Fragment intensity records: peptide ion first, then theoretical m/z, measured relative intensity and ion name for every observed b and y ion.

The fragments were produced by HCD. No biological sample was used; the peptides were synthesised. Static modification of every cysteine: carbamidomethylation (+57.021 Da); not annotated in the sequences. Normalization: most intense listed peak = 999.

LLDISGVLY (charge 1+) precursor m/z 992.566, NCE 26
* 698.408  999 b7
* 811.492  280 b8
* 342.202  200 b3
* 599.340  190 b6
* 455.286  110 b4
* 542.318  100 b5
* 295.165  70 y2
* 538.287  70 y5
* 227.175  20 b2
* 651.371  20 y6

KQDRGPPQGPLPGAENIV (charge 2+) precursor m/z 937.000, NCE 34
* 1174.633  999 b11
* 699.367  760 y7
* 821.918  590 b16^2+
* 587.820  375 b11^2+
* 907.474  375 b8
* 700.376  318 b14^2+
* 764.897  284 b15^2+
* 878.460  261 b17^2+
* 682.363  216 b6
* 964.496  216 b9
* 528.289  170 b4
* 531.278  159 b10^2+
* 585.310  159 b5
* 664.857  148 b13^2+
* 372.188  114 b3
* 636.346  102 b12^2+
* 779.416  91 b7
* 482.752  79 b9^2+
* 1061.549  68 b10
* 231.170  57 y2
* 1288.690  57 y13
* 257.161  45 b2
* 751.410  45 y15^2+
* 966.525  45 y10
* 1328.707  34 b13
* 1399.744  34 b14
* 812.451  23 y8
* 909.504  23 y9
* 1501.812  23 y15
* 345.213  11 y3

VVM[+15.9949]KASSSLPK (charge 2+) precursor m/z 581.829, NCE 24
* 482.760  999 y9^2+
* 244.166  799 y2
* 689.383  400 y7
* 817.478  400 y8
* 919.492  400 b9
* 346.180  200 b3
* 532.294  200 y10^2+
* 964.513  200 y9

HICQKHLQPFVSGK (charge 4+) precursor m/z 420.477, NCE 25
* 390.235  999 y4
* 634.356  979 y6
* 291.166  909 y3
* 523.272  729 b8^2+
* 317.682  709 y6^2+
* 381.534  450 b9^3+
* 349.184  370 b8^3+
* 645.332  340 b10^2+
* 459.242  330 b7^2+
* 430.557  290 b10^3+
* 537.303  270 y5
* 204.134  200 y2
* 251.150  160 b2
* 334.171  160 b5^2+
* 402.700  160 b6^2+
* 147.113  120 y1
* 667.334  60 b5
* 571.798  50 b9^2+
* 463.580  40 b11^3+
* 539.240  40 b4
* 694.866  40 b11^2+
* 195.621  30 y4^2+
* 411.181  20 b3
* 514.613  10 y13^3+

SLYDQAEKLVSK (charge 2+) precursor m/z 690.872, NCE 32
* 234.145  999 y2
* 590.814  929 y10^2+
* 201.123  789 b2
* 1017.557  649 y9
* 774.472  599 y7
* 1180.621  549 y10
* 147.113  370 y1
* 703.435  350 y6
* 902.531  310 y8
* 1048.531  310 b9
* 509.282  300 y9^2+
* 574.392  290 y5
* 333.213  280 y3
* 446.297  260 y4
* 1147.599  200 b10
* 479.214  160 b4
* 647.356  130 y11^2+
* 364.187  120 b3
* 451.769  120 y8^2+
* 678.309  110 b6
* 807.352  100 b7
* 935.447  100 b8
* 1234.631  50 b11

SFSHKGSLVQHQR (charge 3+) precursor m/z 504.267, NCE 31
* 638.847  999 y11^2+
* 568.295  819 y4
* 440.236  559 y3
* 526.802  350 y9^2+
* 595.331  290 y10^2+
* 235.108  240 b2
* 667.363  240 y5
* 924.501  210 y8
* 462.754  180 y8^2+
* 303.178  170 y2
* 175.119  150 y1
* 844.431  140 b8
* 422.719  120 b8^2+
* 220.622  110 y3^2+
* 472.253  110 b9^2+
* 334.185  100 y5^2+
* 943.500  90 b9
* 1052.596  80 y9
* 587.294  70 b5
* 284.651  50 y4^2+
* 390.727  50 y6^2+
* 604.812  50 b11^2+
* 712.381  50 y12^2+
* 731.347  50 b7
* 322.140  40 b3
* 459.199  40 b4
* 644.315  40 b6
* 780.448  40 y6
* 536.283  30 b10^2+
* 668.841  30 b12^2+
* 867.480  30 y7
* 1071.558  30 b10

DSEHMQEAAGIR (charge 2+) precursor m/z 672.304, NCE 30
* 506.753  999 y9^2+
* 875.440  979 y8
* 744.400  769 y7
* 469.168  490 b4
* 614.791  300 y11^2+
* 616.341  300 y6
* 487.299  250 y5
* 600.208  220 b5
* 1012.499  190 y9
* 175.119  140 y1
* 571.275  130 y10^2+
* 345.224  110 y3
* 416.262  110 y4
* 728.267  110 b6
* 857.309  90 b7
* 928.346  60 b8
* 1056.405  60 b10
* 999.384  50 b9
* 203.066  30 b2
* 1141.542  30 y10
* 1169.489  30 b11
* 288.203  20 y2

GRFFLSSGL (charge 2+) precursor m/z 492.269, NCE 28
* 852.436  999 b8
* 189.123  899 y2
* 795.415  749 b7
* 132.102  709 y1
* 621.351  689 b5
* 708.383  619 b6
* 276.155  270 y3
* 508.267  220 b4
* 363.187  110 y4
* 214.130  50 b2
* 311.179  30 b5^2+
* 354.695  20 b6^2+
* 361.198  20 b3
* 476.271  20 y5
* 426.722  10 b8^2+

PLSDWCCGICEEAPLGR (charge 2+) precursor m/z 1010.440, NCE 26
* 442.277  999 y4
* 1421.597  819 y12
* 931.430  759 y8
* 1261.566  729 y11
* 1101.536  509 y10
* 1607.676  450 y13
* 413.203  410 b4
* 1809.735  410 y15
* 513.314  400 y5
* 1578.602  330 b13
* 1722.703  270 y14
* 1089.449  240 b9
* 905.371  230 y15^2+
* 298.176  220 b3
* 771.400  220 y7
* 211.144  210 b2
* 759.313  190 b6
* 599.282  180 b5
* 642.357  180 y6
* 1044.514  160 y9
* 232.140  150 y2
* 804.342  150 y13^2+
* 1507.565  140 b12
* 919.344  120 b7
* 976.365  90 b8
* 175.119  80 y1
* 961.913  80 y16^2+
* 1249.480  70 b10
* 1378.522  70 b11
* 1788.739  50 b15
* 1922.819  50 y16

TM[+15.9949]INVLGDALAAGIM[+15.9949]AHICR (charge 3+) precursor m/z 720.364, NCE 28
* 249.090  999 b2
* 792.903  999 y15^2+
* 736.361  874 y14^2+
* 956.001  696 y18^2+
* 899.459  589 y17^2+
* 973.471  482 y8
* 575.286  410 b5
* 1044.508  392 y9
* 362.174  321 b3
* 842.437  321 y16^2+
* 1115.545  321 y10
* 558.276  268 y10^2+
* 803.365  214 y6
* 476.217  196 b4
* 448.234  161 y3
* 522.758  161 y9^2+
* 650.337  161 y12^2+
* 656.330  161 y5
* 688.370  161 b6
* 335.150  143 y2
* 585.293  143 y4
* 487.239  125 y8^2+
* 614.818  107 y11^2+
* 707.850  107 y13^2+
* 1228.629  107 y11
* 175.119  89 y1
* 931.455  71 b9
* 1471.714  71 y14
* 293.150  18 y4^2+
* 860.418  18 b8